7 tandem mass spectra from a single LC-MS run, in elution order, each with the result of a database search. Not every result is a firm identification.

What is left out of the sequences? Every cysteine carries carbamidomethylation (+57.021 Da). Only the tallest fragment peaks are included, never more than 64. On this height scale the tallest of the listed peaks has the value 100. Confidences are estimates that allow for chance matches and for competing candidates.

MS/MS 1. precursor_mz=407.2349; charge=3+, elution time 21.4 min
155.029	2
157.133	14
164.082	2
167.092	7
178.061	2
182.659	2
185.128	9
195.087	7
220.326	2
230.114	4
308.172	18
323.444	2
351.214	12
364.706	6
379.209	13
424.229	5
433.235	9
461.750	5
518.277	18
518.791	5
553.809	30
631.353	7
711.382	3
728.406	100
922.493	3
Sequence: no peptide assigned
Precursor neutral mass: 1218.683 Da

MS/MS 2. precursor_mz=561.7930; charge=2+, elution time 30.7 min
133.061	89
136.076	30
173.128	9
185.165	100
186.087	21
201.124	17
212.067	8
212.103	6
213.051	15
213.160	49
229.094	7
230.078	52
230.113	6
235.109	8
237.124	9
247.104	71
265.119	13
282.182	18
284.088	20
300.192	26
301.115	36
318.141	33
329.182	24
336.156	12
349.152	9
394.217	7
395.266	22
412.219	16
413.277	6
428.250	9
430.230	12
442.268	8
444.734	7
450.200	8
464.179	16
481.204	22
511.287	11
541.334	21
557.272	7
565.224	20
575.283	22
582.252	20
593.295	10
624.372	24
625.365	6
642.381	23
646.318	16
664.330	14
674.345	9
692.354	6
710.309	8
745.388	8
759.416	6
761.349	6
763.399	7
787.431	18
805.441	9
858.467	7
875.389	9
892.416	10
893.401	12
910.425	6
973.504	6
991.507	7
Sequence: YTALVDDLGR
Confidence in the match: 65%
Lower-ranked matches: none found
Precursor neutral mass: 1121.571 Da
Marked peaks: Y immonium (136.076), a2 (237.124), b2-H2O (247.104), b2 (265.119), b3-H2O (318.141), b3 (336.156), y7^2+ (394.217), y5-H2O (557.272), y5 (575.283), y6 (674.345), y7 (787.431), y8 (858.467)

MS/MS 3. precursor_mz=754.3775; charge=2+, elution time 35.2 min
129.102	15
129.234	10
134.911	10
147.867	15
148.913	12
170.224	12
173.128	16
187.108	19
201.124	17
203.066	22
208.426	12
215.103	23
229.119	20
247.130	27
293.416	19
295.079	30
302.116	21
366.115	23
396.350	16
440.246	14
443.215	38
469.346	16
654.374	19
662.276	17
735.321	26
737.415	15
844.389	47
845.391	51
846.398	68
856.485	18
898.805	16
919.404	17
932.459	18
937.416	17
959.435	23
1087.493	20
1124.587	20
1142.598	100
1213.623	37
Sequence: no confident match
Precursor neutral mass: 1506.740 Da

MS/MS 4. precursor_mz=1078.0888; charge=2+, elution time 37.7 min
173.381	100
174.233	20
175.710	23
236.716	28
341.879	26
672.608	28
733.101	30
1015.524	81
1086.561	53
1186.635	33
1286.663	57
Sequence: IASLGSNLLTVAPGSTSSAPGVR
Confidence in the match: 60%
Lower-ranked matches: none found
Precursor neutral mass: 2154.163 Da
Marked peaks: y11 (1015.524), y12 (1086.561), y14 (1286.663)

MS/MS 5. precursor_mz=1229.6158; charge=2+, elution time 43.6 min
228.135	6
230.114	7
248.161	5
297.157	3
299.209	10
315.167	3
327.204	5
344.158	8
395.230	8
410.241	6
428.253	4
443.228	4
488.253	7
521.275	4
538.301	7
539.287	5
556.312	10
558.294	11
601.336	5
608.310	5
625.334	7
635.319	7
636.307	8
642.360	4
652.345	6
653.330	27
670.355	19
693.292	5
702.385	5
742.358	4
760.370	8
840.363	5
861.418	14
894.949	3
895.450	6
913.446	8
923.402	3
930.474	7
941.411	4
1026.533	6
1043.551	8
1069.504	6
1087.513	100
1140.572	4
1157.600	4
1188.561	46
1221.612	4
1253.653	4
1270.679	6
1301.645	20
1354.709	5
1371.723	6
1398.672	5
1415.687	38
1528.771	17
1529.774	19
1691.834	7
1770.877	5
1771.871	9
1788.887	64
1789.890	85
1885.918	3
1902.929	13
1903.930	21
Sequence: no reliable match
Precursor neutral mass: 2457.217 Da

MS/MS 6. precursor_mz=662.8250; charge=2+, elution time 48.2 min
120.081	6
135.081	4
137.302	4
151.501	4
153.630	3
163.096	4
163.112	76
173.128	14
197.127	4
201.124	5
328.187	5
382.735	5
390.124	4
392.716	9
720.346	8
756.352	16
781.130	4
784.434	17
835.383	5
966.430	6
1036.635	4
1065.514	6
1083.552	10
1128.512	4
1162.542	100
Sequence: none found
Precursor neutral mass: 1323.635 Da

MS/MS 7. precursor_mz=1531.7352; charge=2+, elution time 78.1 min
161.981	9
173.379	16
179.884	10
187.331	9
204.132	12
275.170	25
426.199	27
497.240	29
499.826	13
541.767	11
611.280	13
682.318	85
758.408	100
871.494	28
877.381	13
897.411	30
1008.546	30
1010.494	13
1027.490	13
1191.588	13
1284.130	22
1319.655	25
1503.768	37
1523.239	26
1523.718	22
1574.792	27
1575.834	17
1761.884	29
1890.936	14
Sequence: unassigned
Precursor neutral mass: 3061.456 Da

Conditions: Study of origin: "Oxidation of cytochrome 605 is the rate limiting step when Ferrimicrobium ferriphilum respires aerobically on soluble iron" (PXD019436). The sample was sourced from Ferrimicrobium acidiphilum DSM 19497. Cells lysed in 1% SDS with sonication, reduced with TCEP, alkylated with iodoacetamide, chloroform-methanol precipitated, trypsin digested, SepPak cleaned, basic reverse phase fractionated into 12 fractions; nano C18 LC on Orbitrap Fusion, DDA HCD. Digestion was done with trypsin. Acquisition details: instrument Orbitrap Fusion, fragmentation HCD.